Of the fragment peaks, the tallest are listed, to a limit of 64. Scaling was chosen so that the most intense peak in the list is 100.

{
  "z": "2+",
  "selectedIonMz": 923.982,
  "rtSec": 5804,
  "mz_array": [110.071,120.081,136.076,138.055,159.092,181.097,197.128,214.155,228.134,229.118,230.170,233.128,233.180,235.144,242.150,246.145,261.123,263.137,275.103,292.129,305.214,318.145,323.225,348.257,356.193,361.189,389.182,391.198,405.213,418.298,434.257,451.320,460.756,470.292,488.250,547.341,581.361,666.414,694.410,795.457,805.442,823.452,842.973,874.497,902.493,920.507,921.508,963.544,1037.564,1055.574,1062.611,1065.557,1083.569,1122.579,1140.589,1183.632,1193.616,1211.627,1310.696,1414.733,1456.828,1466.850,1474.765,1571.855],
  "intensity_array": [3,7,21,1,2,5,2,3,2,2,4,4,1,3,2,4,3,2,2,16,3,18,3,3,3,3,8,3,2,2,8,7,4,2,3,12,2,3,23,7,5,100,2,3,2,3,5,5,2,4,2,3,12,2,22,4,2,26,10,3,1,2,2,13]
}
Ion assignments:
y2 +IN 246.145
b1 +[TMTpro]-E 434.257
b2 +L 547.341
b3 +F 694.410
b4 +E 823.452
b5 +P 920.507
b6 +Y 1083.569
b7 +G 1140.589
b8 +A 1211.627
b9 +V 1310.696
y2-H2O 228.134
y2-NH3 229.118
y3-H2O 356.193
b4-H2O 805.442
b5-H2O 902.493
b6-H2O 1065.557
b7-H2O 1122.579
b8-H2O 1193.616
a3 666.414
a4 795.457
a6 1055.574
a8 1183.632
int QI-CO 214.155
int PY-CO 233.128
int VY-CO 235.144
int QI 242.150
int PY 261.123
int VY 263.137
int YQ 292.129
int PYG 318.145
int PYGA 389.182
int VYQ 391.198
int YQI 405.213
int PYGAV 488.250
immonium F 120.081
immonium Y 136.076
tag ion 305.214
First choice: [TMTpro]-ELFEPYGAVYQIN
Confidence in the match: 99%
Modified residues: a TMTpro tag on the N-terminus; Elemental formula: C81[13C]7H128N16[15N]2O25; Calculated mass: 1845.9474 Da; Bond coverage: 10 of 12; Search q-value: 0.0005; Source protein: CUGBP Elav-like family member 2 (Celf2, Q792H5); Peptide ends: one end was not made by the enzyme; Order not fixed by the main ion series: Y10-Q11, I12-N13

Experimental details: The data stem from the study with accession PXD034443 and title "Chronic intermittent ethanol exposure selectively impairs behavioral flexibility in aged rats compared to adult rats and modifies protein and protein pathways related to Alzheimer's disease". Organism: Rattus norvegicus. Conditions of this sample: material: hippocampus; time: young adult (8 weeks old at start); tmt mix: ethanol gavage and water gavage rats; fraction: 24. Protein cleavage by trypsin. Tandem mass spectra were obtained on Q Exactive HF.